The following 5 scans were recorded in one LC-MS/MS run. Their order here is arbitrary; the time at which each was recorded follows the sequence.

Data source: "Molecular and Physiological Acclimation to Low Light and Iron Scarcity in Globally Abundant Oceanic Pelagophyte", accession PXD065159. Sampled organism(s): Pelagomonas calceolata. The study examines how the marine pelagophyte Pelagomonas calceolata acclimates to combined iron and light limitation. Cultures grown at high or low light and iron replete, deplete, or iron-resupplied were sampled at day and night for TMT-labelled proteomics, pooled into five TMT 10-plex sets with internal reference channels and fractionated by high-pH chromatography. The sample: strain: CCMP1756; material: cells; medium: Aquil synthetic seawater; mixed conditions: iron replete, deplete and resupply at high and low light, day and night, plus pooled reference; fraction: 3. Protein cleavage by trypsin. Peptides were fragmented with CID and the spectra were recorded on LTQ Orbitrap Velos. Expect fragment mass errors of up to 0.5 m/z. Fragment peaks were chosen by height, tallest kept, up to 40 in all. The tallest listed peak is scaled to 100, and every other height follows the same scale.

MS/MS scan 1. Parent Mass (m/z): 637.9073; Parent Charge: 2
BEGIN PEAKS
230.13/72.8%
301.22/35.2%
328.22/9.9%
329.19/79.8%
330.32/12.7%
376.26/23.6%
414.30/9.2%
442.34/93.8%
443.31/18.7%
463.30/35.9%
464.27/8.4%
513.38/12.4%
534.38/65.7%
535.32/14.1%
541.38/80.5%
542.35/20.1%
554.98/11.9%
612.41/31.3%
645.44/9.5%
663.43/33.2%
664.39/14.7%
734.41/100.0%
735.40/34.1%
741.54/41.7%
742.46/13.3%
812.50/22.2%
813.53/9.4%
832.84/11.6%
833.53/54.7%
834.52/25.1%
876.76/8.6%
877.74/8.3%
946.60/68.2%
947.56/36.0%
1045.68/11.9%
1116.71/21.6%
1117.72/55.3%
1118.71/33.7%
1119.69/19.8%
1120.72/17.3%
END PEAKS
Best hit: [+229.1629]-VLVAEASK[+229.1629] 0.99
Peak annotations:
BEGIN PEAKS
230.13/72.8% <?>
301.22/35.2% <a1>
328.22/9.9% <?>
329.19/79.8% <b1>
330.32/12.7% <?>
376.26/23.6% <y1>
414.30/9.2% <a2>
442.34/93.8% <b2>
443.31/18.7% <b2 isotope>
463.30/35.9% <y2>
464.27/8.4% <y2 isotope>
513.38/12.4% <a3>
534.38/65.7% <y3>
535.32/14.1% <y3 isotope>
541.38/80.5% <b3>
542.35/20.1% <b3 isotope>
554.98/11.9% <?>
612.41/31.3% <b4>
645.44/9.5% <y4-H2O>
663.43/33.2% <y4>
664.39/14.7% <y4 isotope>
734.41/100.0% <y5>
735.40/34.1% <y5 isotope>
741.54/41.7% <b5>
742.46/13.3% <b5 isotope>
812.50/22.2% <b6>
813.53/9.4% <b6 isotope>
832.84/11.6% <?>
833.53/54.7% <y6>
834.52/25.1% <y6 isotope>
876.76/8.6% <?>
877.74/8.3% <?>
946.60/68.2% <y7>
947.56/36.0% <y7 isotope>
1045.68/11.9% <?>
1116.71/21.6% <?>
1117.72/55.3% <?>
1118.71/33.7% <?>
1119.69/19.8% <?>
1120.72/17.3% <?>
END PEAKS
Retention time: 46.0 min

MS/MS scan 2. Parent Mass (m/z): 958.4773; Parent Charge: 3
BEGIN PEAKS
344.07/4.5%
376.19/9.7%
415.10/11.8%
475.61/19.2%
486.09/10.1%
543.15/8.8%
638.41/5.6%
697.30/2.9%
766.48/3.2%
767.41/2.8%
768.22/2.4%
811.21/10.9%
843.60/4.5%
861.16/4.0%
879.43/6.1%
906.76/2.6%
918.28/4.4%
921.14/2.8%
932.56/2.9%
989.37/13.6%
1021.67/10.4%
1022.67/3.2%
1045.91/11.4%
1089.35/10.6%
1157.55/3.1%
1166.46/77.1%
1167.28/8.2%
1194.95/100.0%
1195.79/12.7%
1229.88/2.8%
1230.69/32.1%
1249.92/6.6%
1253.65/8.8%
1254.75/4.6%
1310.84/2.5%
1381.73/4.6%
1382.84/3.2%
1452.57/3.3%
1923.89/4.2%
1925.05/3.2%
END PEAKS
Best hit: [+42.0106]-ADDAAGPGSLADAVGAAVDDAAPSQYVK[+229.1629] 0.90
Peak annotations:
BEGIN PEAKS
344.07/4.5% <b3>
376.19/9.7% <y1>
415.10/11.8% <b4>
475.61/19.2% <y2 or y6++>
486.09/10.1% <b5>
543.15/8.8% <b6>
638.41/5.6% <y3>
697.30/2.9% <b8>
766.48/3.2% <y4>
767.41/2.8% <?>
768.22/2.4% <?>
811.21/10.9% <y14++>
843.60/4.5% <?>
861.16/4.0% <?>
879.43/6.1% <b10-H2O>
906.76/2.6% <?>
918.28/4.4% <?>
921.14/2.8% <?>
932.56/2.9% <y6-H2O>
989.37/13.6% <y18++>
1021.67/10.4% <y7>
1022.67/3.2% <y7 isotope>
1045.91/11.4% <y19++ or b24-H2O++>
1089.35/10.6% <y20++>
1157.55/3.1% <?>
1166.46/77.1% <y22++>
1167.28/8.2% <?>
1194.95/100.0% <y23++>
1195.79/12.7% <?>
1229.88/2.8% <?>
1230.69/32.1% <?>
1249.92/6.6% <b27++>
1253.65/8.8% <b14>
1254.75/4.6% <b14 isotope>
1310.84/2.5% <?>
1381.73/4.6% <b16>
1382.84/3.2% <b16 isotope>
1452.57/3.3% <b17>
1923.89/4.2% <b22>
1925.05/3.2% <b22 isotope>
END PEAKS
Retention time: 72.1 min

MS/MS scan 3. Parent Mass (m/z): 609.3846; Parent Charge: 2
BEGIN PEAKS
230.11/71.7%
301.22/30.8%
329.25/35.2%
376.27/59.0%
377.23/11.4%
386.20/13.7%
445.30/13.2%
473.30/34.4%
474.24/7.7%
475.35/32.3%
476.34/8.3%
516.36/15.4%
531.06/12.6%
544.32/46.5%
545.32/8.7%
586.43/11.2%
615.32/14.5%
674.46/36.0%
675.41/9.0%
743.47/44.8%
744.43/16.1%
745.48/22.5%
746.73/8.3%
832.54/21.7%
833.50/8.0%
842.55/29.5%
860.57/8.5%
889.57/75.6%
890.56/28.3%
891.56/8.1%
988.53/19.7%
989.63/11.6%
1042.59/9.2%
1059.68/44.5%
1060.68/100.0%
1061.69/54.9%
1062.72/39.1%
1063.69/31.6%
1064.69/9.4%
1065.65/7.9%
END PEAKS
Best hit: [+229.1629]-VGSAAQVK[+229.1629] 0.99
Peak annotations:
BEGIN PEAKS
230.11/71.7% <?>
301.22/30.8% <a1>
329.25/35.2% <b1>
376.27/59.0% <y1>
377.23/11.4% <y1 isotope>
386.20/13.7% <b2>
445.30/13.2% <a3>
473.30/34.4% <b3>
474.24/7.7% <b3 isotope>
475.35/32.3% <y2>
476.34/8.3% <y2 isotope>
516.36/15.4% <a4>
531.06/12.6% <?>
544.32/46.5% <b4>
545.32/8.7% <b4 isotope>
586.43/11.2% <y3-NH3>
615.32/14.5% <b5>
674.46/36.0% <y4>
675.41/9.0% <y4 isotope>
743.47/44.8% <b6>
744.43/16.1% <b6 isotope>
745.48/22.5% <y5>
746.73/8.3% <?>
832.54/21.7% <y6>
833.50/8.0% <y6 isotope>
842.55/29.5% <b7>
860.57/8.5% <?>
889.57/75.6% <y7>
890.56/28.3% <y7 isotope>
891.56/8.1% <?>
988.53/19.7% <?>
989.63/11.6% <?>
1042.59/9.2% <?>
1059.68/44.5% <?>
1060.68/100.0% <?>
1061.69/54.9% <?>
1062.72/39.1% <?>
1063.69/31.6% <?>
1064.69/9.4% <?>
1065.65/7.9% <?>
END PEAKS
Retention time: 36.3 min

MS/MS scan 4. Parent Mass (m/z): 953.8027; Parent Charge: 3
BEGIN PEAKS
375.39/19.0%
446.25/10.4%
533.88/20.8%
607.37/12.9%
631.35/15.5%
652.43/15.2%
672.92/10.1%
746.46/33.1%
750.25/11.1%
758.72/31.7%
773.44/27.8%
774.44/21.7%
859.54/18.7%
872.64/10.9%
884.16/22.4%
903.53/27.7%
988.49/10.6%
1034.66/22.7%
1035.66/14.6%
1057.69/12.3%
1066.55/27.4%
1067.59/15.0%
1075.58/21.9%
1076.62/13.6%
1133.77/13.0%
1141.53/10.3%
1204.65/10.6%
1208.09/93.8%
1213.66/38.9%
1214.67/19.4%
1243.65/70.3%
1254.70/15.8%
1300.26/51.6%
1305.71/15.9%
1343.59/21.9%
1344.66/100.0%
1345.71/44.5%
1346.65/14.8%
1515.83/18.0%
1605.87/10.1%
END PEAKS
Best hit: [+229.1629]-QTESVEYFMPITESELDNAALSR 0.99
Peak annotations:
BEGIN PEAKS
375.39/19.0% <y3>
446.25/10.4% <y4>
533.88/20.8% <b7++>
607.37/12.9% <b8++>
631.35/15.5% <y6>
652.43/15.2% <?>
672.92/10.1% <b9++>
746.46/33.1% <y7>
750.25/11.1% <?>
758.72/31.7% <y14++>
773.44/27.8% <?>
774.44/21.7% <?>
859.54/18.7% <y8>
872.64/10.9% <?>
884.16/22.4% <b13-H2O++>
903.53/27.7% <b6>
988.49/10.6% <y9>
1034.66/22.7% <y18-H2O++>
1035.66/14.6% <?>
1057.69/12.3% <b16++>
1066.55/27.4% <b7>
1067.59/15.0% <b7 isotope>
1075.58/21.9% <y10>
1076.62/13.6% <y10 isotope>
1133.77/13.0% <?>
1141.53/10.3% <?>
1204.65/10.6% <y11>
1208.09/93.8% <?>
1213.66/38.9% <b8>
1214.67/19.4% <b8 isotope>
1243.65/70.3% <?>
1254.70/15.8% <?>
1300.26/51.6% <?>
1305.71/15.9% <y12>
1343.59/21.9% <b22++>
1344.66/100.0% <b9>
1345.71/44.5% <b9 isotope>
1346.65/14.8% <?>
1515.83/18.0% <y14>
1605.87/10.1% <?>
END PEAKS
Retention time: 69.0 min

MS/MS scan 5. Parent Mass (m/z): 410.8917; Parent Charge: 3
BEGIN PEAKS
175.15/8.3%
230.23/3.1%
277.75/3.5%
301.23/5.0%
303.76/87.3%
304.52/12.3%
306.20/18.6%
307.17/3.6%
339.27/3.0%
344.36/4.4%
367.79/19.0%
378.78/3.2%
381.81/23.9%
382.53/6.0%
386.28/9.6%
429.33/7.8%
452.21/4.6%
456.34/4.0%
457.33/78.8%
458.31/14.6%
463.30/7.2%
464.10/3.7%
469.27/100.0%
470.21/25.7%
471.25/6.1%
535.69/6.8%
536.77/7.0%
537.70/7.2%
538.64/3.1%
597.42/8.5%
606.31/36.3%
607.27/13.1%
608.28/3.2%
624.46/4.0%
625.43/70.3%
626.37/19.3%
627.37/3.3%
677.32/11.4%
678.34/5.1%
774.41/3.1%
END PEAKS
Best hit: [+229.1629]-VGAPAHYMR 0.99
Peak annotations:
BEGIN PEAKS
175.15/8.3% <y1>
230.23/3.1% <?>
277.75/3.5% <b4++>
301.23/5.0% <a1>
303.76/87.3% <y4++>
304.52/12.3% <?>
306.20/18.6% <y2>
307.17/3.6% <?>
339.27/3.0% <y5++>
344.36/4.4% <?>
367.79/19.0% <?>
378.78/3.2% <?>
381.81/23.9% <b6++>
382.53/6.0% <?>
386.28/9.6% <b2>
429.33/7.8% <a3>
452.21/4.6% <?>
456.34/4.0% <?>
457.33/78.8% <b3>
458.31/14.6% <b3 isotope>
463.30/7.2% <b7++>
464.10/3.7% <?>
469.27/100.0% <y3>
470.21/25.7% <y3 isotope>
471.25/6.1% <?>
535.69/6.8% <?>
536.77/7.0% <?>
537.70/7.2% <?>
538.64/3.1% <?>
597.42/8.5% <a5>
606.31/36.3% <y4>
607.27/13.1% <y4 isotope>
608.28/3.2% <?>
624.46/4.0% <?>
625.43/70.3% <b5>
626.37/19.3% <b5 isotope>
627.37/3.3% <?>
677.32/11.4% <y5>
678.34/5.1% <y5 isotope>
774.41/3.1% <y6>
END PEAKS
Retention time: 34.1 min